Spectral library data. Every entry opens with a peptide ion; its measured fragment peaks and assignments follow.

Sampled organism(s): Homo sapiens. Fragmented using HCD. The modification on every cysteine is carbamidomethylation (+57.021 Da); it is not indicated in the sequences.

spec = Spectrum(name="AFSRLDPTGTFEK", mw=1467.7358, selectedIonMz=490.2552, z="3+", ions=[(101.072, 0.07), (102.056, 0.07, "imm(E)"), (104.054, 0.12), (110.072, 0.08), (115.087, 0.06), (120.081, 1.00, "imm(F)"), (129.103, 0.45, "y1-H2O"), (130.087, 0.40, "y1-NH3"), (131.082, 0.06, "int TG-CO"), (136.076, 0.06), (143.119, 0.08), (145.098, 0.18), (147.113, 0.55, "y1"), (157.098, 0.06), (157.134, 0.05), (159.077, 0.09, "int TG"), (171.113, 0.09), (173.093, 0.10), (173.129, 0.09), (185.166, 0.06), (191.119, 0.40, "a2"), (197.129, 0.05), (201.124, 0.13), (218.151, 0.13), (219.114, 0.06, "b2"), (235.622, 0.07), (240.135, 0.05), (242.150, 0.04), (246.181, 0.05), (249.124, 0.05, "int TF"), (258.146, 0.16, "y2-H2O"), (276.156, 0.08, "y2"), (423.226, 0.07, "y3"), (439.229, 0.06), (444.248, 0.05), (462.247, 0.05, "b4"), (470.237, 0.04), (472.253, 0.38, "int SRLD"), (481.290, 0.05), (504.749, 0.06), (524.273, 0.05, "y4"), (570.299, 0.04), (581.294, 0.12, "y5"), (616.822, 0.09, "y11-H2O^2"), (619.320, 0.12), (625.826, 0.26, "y11^2"), (643.367, 0.04), (669.367, 0.06), (672.346, 0.04, "b6-H2O"), (682.346, 0.07, "y6"), (686.886, 0.26), (690.359, 0.30, "b6"), (691.371, 0.07), (692.326, 0.05), (699.362, 0.08, "y12^2"), (721.390, 0.08), (722.383, 0.05), (761.385, 0.05, "y7-H2O"), (779.400, 0.12, "y7"), (809.425, 0.05), (895.457, 0.06), (929.464, 0.07), (1026.502, 0.07), (1155.616, 0.04)])
Conf.: 99%

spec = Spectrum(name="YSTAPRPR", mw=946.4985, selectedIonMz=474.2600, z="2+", ions=[(110.072, 0.03), (112.087, 0.03, "imm(R-NH3)"), (119.049, 0.04), (120.081, 0.24), (129.102, 0.19), (130.086, 0.07), (136.076, 1.00, "imm(Y)"), (147.113, 0.11), (157.097, 0.03), (171.075, 0.03), (171.149, 0.20), (175.119, 0.15, "y1"), (178.086, 0.11), (199.143, 0.08), (204.134, 0.18), (205.098, 0.03), (212.140, 0.08), (223.108, 0.33, "a2"), (233.092, 0.12, "b2-H2O"), (234.144, 0.07), (251.103, 0.19, "b2"), (254.161, 0.03, "y2-H2O"), (254.653, 0.12, "y4-NH3^2"), (255.147, 0.07, "y2-NH3"), (263.166, 0.17, "y4^2"), (272.171, 0.18, "y2"), (298.684, 0.15, "y5^2"), (316.129, 0.07), (317.219, 0.23), (331.690, 0.07), (334.140, 0.25, "b3-H2O"), (340.202, 0.03, "y6-H2O^2"), (349.209, 0.22, "y6^2"), (369.226, 0.08), (392.725, 0.28, "y7^2"), (405.177, 0.08, "b4-H2O"), (423.221, 0.07), (450.244, 0.04), (452.244, 0.08), (456.246, 0.04), (456.742, 0.04), (457.277, 0.08), (458.259, 0.12), (459.250, 0.04), (465.249, 0.28, "parent-H2O^2"), (483.305, 0.07), (486.235, 0.03), (508.299, 0.53, "y4-NH3"), (525.325, 0.32, "y4"), (579.338, 0.18, "y5-NH3"), (596.362, 0.11, "y5"), (633.356, 0.10), (637.376, 0.04), (655.393, 0.06), (676.338, 0.08, "b6"), (680.384, 0.29, "y6-NH3"), (697.411, 0.18, "y6"), (710.740, 0.04), (724.413, 0.07), (742.430, 0.07), (747.403, 0.14), (767.419, 0.30, "y7-NH3"), (784.440, 0.23, "y7"), (791.403, 0.12)])
Conf.: 90%

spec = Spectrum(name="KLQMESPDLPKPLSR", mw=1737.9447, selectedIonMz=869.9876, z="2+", ions=[(129.103, 0.25), (175.120, 0.14, "y1"), (185.093, 0.04), (242.152, 0.05), (260.108, 0.04), (352.234, 0.04, "b3-H2O"), (370.247, 0.12, "b3"), (389.151, 0.05, "int QME"), (416.231, 0.04), (447.260, 0.13), (472.291, 0.30, "y4"), (501.290, 0.05, "b4"), (600.391, 0.04, "y5"), (630.332, 0.19, "b5"), (643.312, 0.05), (643.816, 0.06), (697.442, 0.30, "y6"), (705.234, 0.04), (708.526, 0.04), (717.367, 0.14, "b6"), (722.355, 0.04), (723.353, 0.04), (728.371, 0.06), (740.373, 0.06), (740.888, 0.05, "y13-NH3^2"), (741.384, 0.14), (749.395, 0.12, "y13^2"), (749.900, 0.16, "y13^2 isotope"), (756.368, 0.87), (757.370, 1.00), (768.358, 0.04), (805.934, 0.17, "y14^2"), (809.379, 0.32), (810.522, 0.52, "y7"), (811.967, 0.08), (812.510, 0.11), (818.327, 0.04), (819.324, 0.04), (831.452, 0.10), (834.406, 0.04), (839.390, 0.10), (841.458, 0.84), (842.460, 0.93), (852.409, 0.05), (853.465, 0.05), (860.989, 0.18, "parent-H2O^2"), (861.486, 0.34, "parent-NH3^2"), (862.470, 0.14), (918.488, 0.04), (922.479, 0.19), (923.458, 0.05), (929.443, 0.27, "b8"), (1022.608, 0.42, "y9"), (1035.546, 0.08), (1042.539, 0.13, "b9"), (1109.642, 0.38, "y10"), (1175.580, 0.04), (1238.674, 0.25, "y11"), (1267.667, 0.04, "b11"), (1286.647, 0.04), (1369.718, 0.21, "y12"), (1372.681, 0.04), (1498.803, 0.04), (1729.364, 0.04)])
Conf.: 99%

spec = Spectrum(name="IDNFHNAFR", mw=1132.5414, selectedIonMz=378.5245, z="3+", ions=[(110.072, 0.40, "imm(H)"), (120.082, 0.31, "imm(F)"), (121.044, 0.06), (129.053, 0.32), (129.103, 0.67), (141.103, 0.04), (158.094, 0.13, "y1-NH3"), (159.093, 0.11), (175.120, 0.60, "y1"), (181.062, 0.04), (183.114, 0.11), (185.057, 0.05), (195.089, 0.05), (201.125, 0.54, "a2"), (202.084, 0.04, "int DN-CO"), (213.052, 0.05), (229.119, 0.05, "b2"), (230.079, 0.42, "int DN"), (234.125, 0.13), (242.188, 0.06), (285.137, 0.14, "int FH"), (310.102, 0.04), (322.190, 0.14, "y2"), (322.670, 0.59, "y5^2"), (335.150, 0.05), (344.176, 0.04), (359.242, 0.10), (361.201, 0.56), (367.124, 0.05), (393.229, 0.23, "y3"), (396.203, 0.31, "y6^2"), (401.195, 0.06), (409.155, 0.05), (418.156, 0.12), (430.280, 0.30), (433.277, 0.06), (436.199, 0.06), (444.714, 0.06, "y7-NH3^2"), (453.224, 0.20, "y7^2"), (458.220, 0.06), (458.711, 0.24), (469.188, 0.05), (471.226, 0.10), (474.286, 0.14), (474.699, 0.04), (486.212, 0.05), (488.302, 0.06), (490.170, 0.21), (490.243, 0.05, "y4-NH3"), (493.221, 0.04), (493.719, 0.09), (502.228, 0.21, "y8-NH3^2"), (507.271, 1.00, "y4"), (510.740, 0.53, "y8^2"), (526.306, 0.13), (543.367, 0.15), (644.332, 0.77, "y5"), (654.315, 0.05), (675.239, 0.05), (680.220, 0.04), (707.211, 0.06), (737.444, 0.09), (740.316, 0.04), (791.400, 0.28, "y6")])
Conf.: 99%